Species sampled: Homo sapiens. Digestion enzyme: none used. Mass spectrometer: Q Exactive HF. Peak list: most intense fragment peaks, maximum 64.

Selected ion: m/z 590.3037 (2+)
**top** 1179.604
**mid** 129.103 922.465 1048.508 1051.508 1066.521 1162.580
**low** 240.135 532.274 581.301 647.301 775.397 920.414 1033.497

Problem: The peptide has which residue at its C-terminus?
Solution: L/I, that is, leucine or isoleucine.

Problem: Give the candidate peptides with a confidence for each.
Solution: {"KEFKDREDL": "99%"}

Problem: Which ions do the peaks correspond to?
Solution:
- b2-H2O, 240.135
- y4, 532.274
- prec-H2O 2+, 581.301
- y5, 647.301
- y6, 775.397
- y7, 922.465
- y8-H2O, 1033.497
- b8, 1048.508
- y8, 1051.508
- prec, 1179.604

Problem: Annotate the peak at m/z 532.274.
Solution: m/z 532.274: y4, the last 4 residues (REDL), charge 1+.

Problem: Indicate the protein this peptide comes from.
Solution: Tropomodulin-1 (TMOD1, P28289), residues 76 to 84.